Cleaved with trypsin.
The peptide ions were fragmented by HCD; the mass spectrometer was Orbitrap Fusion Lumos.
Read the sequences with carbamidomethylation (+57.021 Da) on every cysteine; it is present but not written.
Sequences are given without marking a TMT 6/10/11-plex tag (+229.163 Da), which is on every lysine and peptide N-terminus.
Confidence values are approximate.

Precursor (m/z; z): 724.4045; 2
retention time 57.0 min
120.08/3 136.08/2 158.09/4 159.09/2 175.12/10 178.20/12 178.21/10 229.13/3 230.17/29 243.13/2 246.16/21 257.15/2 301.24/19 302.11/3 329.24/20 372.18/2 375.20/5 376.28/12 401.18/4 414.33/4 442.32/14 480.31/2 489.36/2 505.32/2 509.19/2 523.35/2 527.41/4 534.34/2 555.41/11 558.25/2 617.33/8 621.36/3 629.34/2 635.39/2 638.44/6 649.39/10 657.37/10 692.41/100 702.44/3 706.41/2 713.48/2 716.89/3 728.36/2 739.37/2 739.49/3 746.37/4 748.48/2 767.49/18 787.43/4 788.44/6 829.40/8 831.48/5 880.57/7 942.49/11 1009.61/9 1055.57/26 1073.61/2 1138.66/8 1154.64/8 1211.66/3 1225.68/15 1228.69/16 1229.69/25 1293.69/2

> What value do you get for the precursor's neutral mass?
Neutral mass: 1446.794 Da; formula: (m/z − 1.00728) × 2.

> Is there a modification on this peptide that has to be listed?
Yes, oxidation on M4.

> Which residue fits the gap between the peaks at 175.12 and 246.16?
The gap is 71.04, which matches alanine (A), residue mass 71.04.

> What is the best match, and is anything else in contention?
1. VLLM[Oxidation]ELEEAR: 99%

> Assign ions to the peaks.
692.41: prec-CH4SO++
230.17: whole tag
1055.57: y9-CH4SO
246.16: y2
329.24: b1
301.24: a1
767.49: b5-CH4SO
442.32: b2
555.41: b3
942.49: y8-CH4SO
175.12: y1
1009.61: b7-CH4SO
829.40: y7-CH4SO
617.33: y5
1138.66: b8-CH4SO
880.57: b6-CH4SO
638.44: b4-CH4SO
375.20: y3
831.48: b5
414.33: a2
746.37: y6
158.09: y1-NH3
527.41: a3
229.13: y2-NH3
702.44: b4
728.36: y6-H2O
372.18: internal-ELE
1073.61: b7

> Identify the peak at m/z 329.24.
Assignment for m/z 329.24: b1, i.e. the first residue (V), charge 1+.

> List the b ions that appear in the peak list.
b1, b2, b3, b4, b5 and b7.

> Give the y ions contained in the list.
y1, y2, y3, y5 and y6.